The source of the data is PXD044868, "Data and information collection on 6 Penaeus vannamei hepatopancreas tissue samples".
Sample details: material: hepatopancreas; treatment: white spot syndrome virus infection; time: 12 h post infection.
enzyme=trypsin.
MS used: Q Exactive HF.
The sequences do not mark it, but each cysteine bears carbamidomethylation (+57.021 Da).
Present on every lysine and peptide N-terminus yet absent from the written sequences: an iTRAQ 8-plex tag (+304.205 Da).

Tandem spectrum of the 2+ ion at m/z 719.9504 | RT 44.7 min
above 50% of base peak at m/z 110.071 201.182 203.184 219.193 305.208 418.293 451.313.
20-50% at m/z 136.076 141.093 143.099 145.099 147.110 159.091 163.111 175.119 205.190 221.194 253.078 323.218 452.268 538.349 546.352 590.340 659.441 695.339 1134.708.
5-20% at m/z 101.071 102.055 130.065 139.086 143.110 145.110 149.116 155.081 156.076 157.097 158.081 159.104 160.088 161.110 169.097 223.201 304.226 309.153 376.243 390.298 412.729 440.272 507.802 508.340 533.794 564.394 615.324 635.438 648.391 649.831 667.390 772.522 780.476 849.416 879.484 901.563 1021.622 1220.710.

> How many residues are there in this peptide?
A total of 7 residues.

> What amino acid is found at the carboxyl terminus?
K (lysine).

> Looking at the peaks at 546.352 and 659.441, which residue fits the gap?
Delta = 113.089; match: leucine or isoleucine (L/I) (residue mass 113.084).

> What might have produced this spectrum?
IQLLESK (high)

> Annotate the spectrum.
imm Q at 101.07, imm E at 102.06, a1 at 390.30, b1 at 418.29, y1 at 451.31, y2 at 538.35, b2 at 546.35, b3 at 659.44, y3 at 667.39, b4 at 772.52, y4 at 780.48, b5 at 901.56, y6 at 1021.62

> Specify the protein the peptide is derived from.
Putative CAP-Gly domain-containing linker protein 1 isoform X2 (C7M84_017223, A0A3R7SKL6), residues 194 to 200.

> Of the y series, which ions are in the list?
y1, y2, y3, y4 and y6.

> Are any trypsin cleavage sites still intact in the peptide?
No site was missed.

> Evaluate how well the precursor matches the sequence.
Taking 719.9581 as the calculated m/z, the error equals -10.7 ppm.